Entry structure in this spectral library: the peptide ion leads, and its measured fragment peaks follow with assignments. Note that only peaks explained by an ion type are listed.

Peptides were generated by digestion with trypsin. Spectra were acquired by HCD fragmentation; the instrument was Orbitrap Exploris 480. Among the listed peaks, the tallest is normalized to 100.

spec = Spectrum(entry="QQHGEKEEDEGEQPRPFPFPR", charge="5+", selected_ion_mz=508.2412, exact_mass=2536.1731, peak_list=[(110.071,16,"imm H"),(120.081,37,"imm F"),(175.119,41,"y1"),(187.071,15,"GE internal"),(239.114,9,"b2-H2O"),(240.098,9,"b2-NH3"),(254.161,20,"y2-H2O"),(255.145,21,"y2-NH3"),(257.125,7,"b2"),(258.650,14,"y4++"),(272.172,100,"y2"),(377.156,8,"b3-NH3"),(419.240,29,"y3"),(458.761,7,"y7++"),(475.204,9,"b8-NH3++"),(498.282,10,"y4-H2O"),(516.292,43,"y4"),(532.226,13,"b9-H2O++"),(532.719,18,"b9-NH3++"),(562.806,24,"y9-NH3++"),(563.222,11,"b5-NH3"),(571.315,47,"y9++"),(593.262,8,"b15+++"),(596.745,7,"b10-H2O++"),(597.243,9,"b10-NH3++"),(625.254,12,"b11-H2O++"),(625.753,15,"b11-NH3++"),(634.264,7,"b11++"),(635.836,12,"y10++"),(664.348,22,"y11++"),(674.639,12,"b17+++"),(689.779,11,"b12-H2O++"),(690.274,15,"b12-NH3++"),(698.784,11,"b12++"),(728.871,7,"y12++"),(760.413,23,"y6")])
Estimated confidence: high

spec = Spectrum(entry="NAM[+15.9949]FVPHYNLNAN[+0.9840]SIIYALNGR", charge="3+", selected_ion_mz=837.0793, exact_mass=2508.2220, peak_list=[(120.081,20,"imm F"),(136.075,16,"imm Y"),(158.092,34,"a2"),(175.119,10,"y1"),(186.087,22,"b2"),(228.134,5,"NL internal"),(232.140,6,"y2"),(235.119,18,"PH internal"),(269.124,6,"b3-CH4SO"),(295.111,6,"M[+15.9949]F internal"),(316.096,4,"b3-NH3"),(333.122,29,"b3"),(346.182,11,"y3"),(394.179,7,"M[+15.9949]FV internal"),(459.267,18,"y4"),(480.190,17,"b4"),(512.223,7,"PHYN internal"),(530.304,42,"y5"),(579.258,12,"b5"),(625.307,11,"PHYNL internal"),(659.303,5,"b11++"),(693.367,100,"y6"),(694.825,5,"b12++"),(739.352,14,"PHYNLN internal"),(786.849,4,"b14-H2O++"),(806.452,81,"y7"),(917.463,5,"y16++"),(919.535,36,"y8"),(957.480,13,"y17-NH3++"),(965.991,26,"y17++"),(1006.566,31,"y9"),(1090.472,7,"b9"),(1121.593,50,"y10"),(1162.579,7,"y20++"),(1192.630,23,"y11"),(1203.563,11,"b10"),(1306.675,16,"y12"),(1317.603,8,"b11"),(1388.638,7,"b12"),(1419.766,5,"y13"),(1533.795,8,"y14"),(1590.696,5,"b14"),(1696.868,8,"y15")])
Estimated confidence: high

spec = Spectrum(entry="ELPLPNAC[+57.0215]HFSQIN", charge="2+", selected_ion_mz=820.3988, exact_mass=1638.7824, peak_list=[(110.071,6,"imm H"),(120.081,5,"imm F"),(133.043,6,"imm C(cam)"),(133.061,22,"y1"),(183.149,89,"LP-CO internal"),(211.144,46,"LP internal"),(212.103,8,"PN internal"),(215.139,53,"a2"),(216.098,4,"SQ internal"),(225.123,7,"b2-H2O"),(243.134,37,"b2"),(246.145,16,"y2"),(283.140,4,"PNA internal"),(322.176,24,"b3-H2O"),(340.187,29,"b3"),(453.272,4,"b4"),(580.230,14,"PNAC[+57.0215]H internal"),(585.754,15,"y10-NH3++"),(594.267,27,"y10++"),(690.824,5,"y12-NH3++"),(699.340,9,"y12++"),(727.299,23,"PNAC[+57.0215]HF internal"),(745.362,10,"y6"),(905.394,6,"y7"),(976.428,6,"y8"),(1090.472,7,"y9"),(1169.519,5,"y10-H2O"),(1170.500,30,"y10-NH3"),(1187.526,100,"y10"),(1300.609,6,"y11"),(1376.644,6,"b12-H2O"),(1380.636,6,"y12-NH3"),(1394.651,4,"b12"),(1397.664,18,"y12")])
Estimated confidence: high

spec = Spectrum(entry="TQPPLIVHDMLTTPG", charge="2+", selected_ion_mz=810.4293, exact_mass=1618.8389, peak_list=[(110.071,2,"imm H"),(173.092,100,"y2"),(199.108,2,"TP internal"),(202.118,4,"a2"),(212.103,3,"b2-H2O"),(230.113,34,"b2"),(274.139,14,"y3"),(308.197,3,"PPL internal"),(421.280,4,"PPLI internal"),(520.349,5,"PPLIV internal"),(657.408,4,"PPLIVH internal"),(664.856,2,"b12-H2O++"),(871.398,2,"y8"),(1001.539,2,"b9"),(1132.586,3,"b10"),(1245.668,5,"b11"),(1293.684,3,"y12"),(1328.703,4,"b12-H2O"),(1346.709,3,"b12"),(1372.725,1,"y13-H2O"),(1390.739,17,"y13"),(1429.748,4,"b13-H2O"),(1447.760,3,"b13")])
Estimated confidence: high